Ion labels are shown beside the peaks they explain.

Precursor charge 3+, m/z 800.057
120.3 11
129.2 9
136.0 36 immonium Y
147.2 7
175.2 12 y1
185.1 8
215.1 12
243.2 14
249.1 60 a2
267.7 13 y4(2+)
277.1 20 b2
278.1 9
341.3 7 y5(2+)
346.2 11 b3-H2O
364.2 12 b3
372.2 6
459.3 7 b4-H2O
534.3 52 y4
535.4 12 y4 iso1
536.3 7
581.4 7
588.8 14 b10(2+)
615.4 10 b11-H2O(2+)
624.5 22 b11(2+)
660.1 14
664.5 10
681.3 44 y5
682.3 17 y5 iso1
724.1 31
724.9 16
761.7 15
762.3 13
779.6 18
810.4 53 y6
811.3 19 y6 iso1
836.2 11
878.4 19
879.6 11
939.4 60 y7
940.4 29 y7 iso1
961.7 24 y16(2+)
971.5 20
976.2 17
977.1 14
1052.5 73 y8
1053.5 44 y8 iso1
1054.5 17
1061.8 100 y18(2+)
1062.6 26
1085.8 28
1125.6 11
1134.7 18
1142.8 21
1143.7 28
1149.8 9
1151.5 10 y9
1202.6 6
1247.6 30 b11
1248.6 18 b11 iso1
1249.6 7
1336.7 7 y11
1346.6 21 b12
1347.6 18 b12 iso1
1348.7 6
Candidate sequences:
- LYSLSVDHFNAVLEEFPMMR [99%]
PTMs: none
Molecular formula: C109H164N26O31S2
Share of listed intensity explained: 64%
Bonds covered: 12 of 19
Residues whose order the peaks leave open: L1-Y2, S5-F9, P17-M19

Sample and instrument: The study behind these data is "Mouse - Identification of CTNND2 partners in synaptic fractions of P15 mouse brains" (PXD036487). Organism: Mus musculus. Conditions of this sample: strain: Swiss; material: brain synaptic membrane fraction; time: postnatal day 15. Protein digestion was performed with trypsin. Setup: Orbitrap Fusion, HCD. The fragment scans are low resolution (about ±0.5 m/z).